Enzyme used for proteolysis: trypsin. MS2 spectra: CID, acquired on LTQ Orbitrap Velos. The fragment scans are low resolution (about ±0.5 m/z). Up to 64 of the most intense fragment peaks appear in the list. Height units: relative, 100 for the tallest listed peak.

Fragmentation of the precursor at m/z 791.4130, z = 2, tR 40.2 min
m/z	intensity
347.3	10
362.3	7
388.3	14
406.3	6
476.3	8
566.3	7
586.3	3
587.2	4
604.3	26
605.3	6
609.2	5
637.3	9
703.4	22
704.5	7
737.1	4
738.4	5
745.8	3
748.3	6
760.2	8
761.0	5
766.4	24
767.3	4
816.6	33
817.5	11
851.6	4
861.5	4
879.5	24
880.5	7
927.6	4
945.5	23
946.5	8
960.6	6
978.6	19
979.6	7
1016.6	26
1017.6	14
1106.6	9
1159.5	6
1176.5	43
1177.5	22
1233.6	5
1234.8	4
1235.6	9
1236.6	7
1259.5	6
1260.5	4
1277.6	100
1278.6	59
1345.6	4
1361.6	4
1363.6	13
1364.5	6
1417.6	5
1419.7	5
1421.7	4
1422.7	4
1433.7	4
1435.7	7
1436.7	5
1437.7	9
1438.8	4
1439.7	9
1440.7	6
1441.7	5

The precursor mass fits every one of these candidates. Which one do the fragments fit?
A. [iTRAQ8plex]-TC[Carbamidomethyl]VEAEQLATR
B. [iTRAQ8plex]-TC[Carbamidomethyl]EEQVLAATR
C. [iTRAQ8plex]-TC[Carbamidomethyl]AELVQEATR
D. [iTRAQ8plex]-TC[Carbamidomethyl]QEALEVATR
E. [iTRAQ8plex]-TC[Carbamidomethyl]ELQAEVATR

(C)

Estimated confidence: 0.99
Peak assignments:
347.3 y(3)
406.3 b(1)
476.3 y(4)
566.3 b(2)
586.3 y(5)-H2O
587.2 y(5)-NH3
604.3 y(5)
605.3 y(5) isotope
637.3 b(3)
703.4 y(6)
704.5 y(6) isotope
738.4 a(4)
766.4 b(4)
767.3 b(4) isotope
816.6 y(7)
817.5 y(7) isotope
861.5 b(5)-H2O
879.5 b(5)
880.5 b(5) isotope
927.6 y(8)-H2O
945.5 y(8)
946.5 y(8) isotope
960.6 b(6)-H2O
978.6 b(6)
979.6 b(6) isotope
1016.6 y(9)
1017.6 y(9) isotope
1106.6 b(7)
1159.5 y(10)-NH3
1176.5 y(10)
1177.5 y(10) isotope
1235.6 b(8)
1236.6 b(8) isotope